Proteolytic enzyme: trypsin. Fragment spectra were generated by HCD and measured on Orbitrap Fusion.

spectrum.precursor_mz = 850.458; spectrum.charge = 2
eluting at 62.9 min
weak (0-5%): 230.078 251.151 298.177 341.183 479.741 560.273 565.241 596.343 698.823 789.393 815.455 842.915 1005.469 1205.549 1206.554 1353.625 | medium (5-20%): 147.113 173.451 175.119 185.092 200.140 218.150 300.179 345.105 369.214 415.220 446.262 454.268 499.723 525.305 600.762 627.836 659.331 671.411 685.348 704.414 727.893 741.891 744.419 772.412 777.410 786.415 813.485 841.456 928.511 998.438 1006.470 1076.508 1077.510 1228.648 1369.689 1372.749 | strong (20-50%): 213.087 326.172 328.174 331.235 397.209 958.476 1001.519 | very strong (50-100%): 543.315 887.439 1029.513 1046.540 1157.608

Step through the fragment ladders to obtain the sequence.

The precursor appears at m/z 850.458 with charge 2+; its neutral mass is 1698.901 Da.

y series read C-terminus first; origin at water plus a proton (19.018):
y1 147.113: +128.095 = K
y2 218.150: +71.037 = A
y3 331.235: +113.085 = L/I
y4 446.262: +115.027 = D
y5 543.315: +97.053 = P
y6 671.411: +128.096 = K
y8 813.485: +142.074 = a mass that would fit A + A
y9 928.511: +115.026 = D
y(n) 1372.749: +444.238 = a gap, not read here
Subtract the last y ion from the whole peptide (MH+): 327.16 = a gap, not read here

b ladder, starting at 1.007 for a proton, read from the N-terminus:
b(n) 328.174: +327.167 = a gap, not read here
b(n) 659.331: +331.157 = a gap, not read here
b(n) 772.412: +113.081 = L/I
b(n) 887.439: +115.027 = D
b(n) 958.476: +71.037 = A
b(n) 1029.513: +71.037 = A
b(n) 1157.608: +128.095 = K
b(n) 1369.689: +212.081 = a mass that would fit D + P
Difference between MH+ less water and the last b ion: 312.21 = a mass that would fit R + R

Putting the steps together: [327.167 Da][331.157 Da]LDAAKPDLAK. This is not a full sequence. L = Leu or Ile.

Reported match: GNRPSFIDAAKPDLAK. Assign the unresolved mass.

327.167 = GNR (calculated 327.166)
331.157 = PSF (calculated 331.153)
Whole peptide: calculated 1698.905 Da, measured 1698.901.

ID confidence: 99%
Peaks accounted for: 147.11 y1, 218.15 y2, 331.24 y3, 446.26 y4, 543.32 y5, 671.41 y6, 813.49 y8, 928.51 y9, 1372.75 y13, 328.17 b3, 659.33 b6, 772.41 b7, 887.44 b8, 958.48 b9, 479.74 b9^2, 1029.51 b10, 1157.61 b11, 627.84 b12^2, 1369.69 b13, 685.35 b13^2, 741.89 b14^2, 777.41 b15^2, 200.14 y2-18, 525.31 y5-18, 300.18 a3, 744.42 a7, 1001.52 a10, 841.46 prec-18^2, 185.09 int(PS), 213.09 int(PD), 326.17 int(PDL), 341.18 int(KPD), 397.21 int(PDLA), 454.27 int(KPDL), 560.27 int(PSFID)